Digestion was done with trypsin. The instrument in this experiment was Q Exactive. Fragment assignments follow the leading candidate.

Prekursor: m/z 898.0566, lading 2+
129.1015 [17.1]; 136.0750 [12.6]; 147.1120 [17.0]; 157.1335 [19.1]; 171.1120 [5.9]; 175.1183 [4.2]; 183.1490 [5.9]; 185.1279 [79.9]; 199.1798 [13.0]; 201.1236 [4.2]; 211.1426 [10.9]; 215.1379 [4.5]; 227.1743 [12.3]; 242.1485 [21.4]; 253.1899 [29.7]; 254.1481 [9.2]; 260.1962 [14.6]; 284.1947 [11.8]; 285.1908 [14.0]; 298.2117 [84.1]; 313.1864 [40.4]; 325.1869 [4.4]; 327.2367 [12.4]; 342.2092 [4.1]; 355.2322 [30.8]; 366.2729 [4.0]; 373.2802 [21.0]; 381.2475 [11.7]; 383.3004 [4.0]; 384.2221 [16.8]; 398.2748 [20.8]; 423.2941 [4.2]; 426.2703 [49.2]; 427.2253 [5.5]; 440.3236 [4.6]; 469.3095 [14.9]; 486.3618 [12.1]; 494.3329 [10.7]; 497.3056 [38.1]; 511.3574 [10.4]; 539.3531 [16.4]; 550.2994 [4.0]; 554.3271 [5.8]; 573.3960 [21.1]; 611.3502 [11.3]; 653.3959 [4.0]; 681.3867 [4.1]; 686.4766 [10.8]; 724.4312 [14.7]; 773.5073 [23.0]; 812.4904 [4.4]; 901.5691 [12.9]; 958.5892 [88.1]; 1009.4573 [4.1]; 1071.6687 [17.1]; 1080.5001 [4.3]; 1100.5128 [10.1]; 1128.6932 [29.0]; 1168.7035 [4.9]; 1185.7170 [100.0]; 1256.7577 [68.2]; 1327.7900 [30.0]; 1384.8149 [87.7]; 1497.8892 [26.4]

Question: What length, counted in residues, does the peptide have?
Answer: Peptide length = 19 residues.

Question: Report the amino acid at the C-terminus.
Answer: Lysine (K).

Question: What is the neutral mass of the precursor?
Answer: Neutral mass: 1794.099 Da; formula: (m/z − 1.00728) × 2.

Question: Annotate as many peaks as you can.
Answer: 129.10 = y1-H2O, 147.11 = y1, 157.13 = a2, 171.11 = LG internal, 185.13 = b2, 199.18 = IL-CO internal, 201.12 = SL internal, 227.17 = IL internal, 242.15 = LGA internal, 260.20 = y2, 284.19 = ILG internal, 298.21 = b3, 313.19 = LGAA internal, 355.23 = AILG internal, 373.28 = y3, 486.36 = y4, 511.36 = a6, 539.35 = b6, 573.40 = y5, 686.48 = y6, 724.43 = b9, 773.51 = y7, 901.57 = y8, 958.59 = y9, 1071.67 = y10, 1128.69 = y11, 1185.72 = y12, 1256.76 = y13, 1327.79 = y14, 1384.81 = y15, 1497.89 = y16

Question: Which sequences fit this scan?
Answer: {"IAILGAAGGIGQSLSLLLK": "99%"}

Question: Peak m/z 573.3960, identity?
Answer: m/z 573.3960 is identified as y5, representing the last 5 residues (SLLLK), charge 1+.

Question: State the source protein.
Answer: Malate dehydrogenase, cytoplasmic (MDH2, P22133), residues 16 to 34.

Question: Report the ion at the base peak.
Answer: m/z 1185.7170: y12, the last 12 residues (GGIGQSLSLLLK), charge 1+.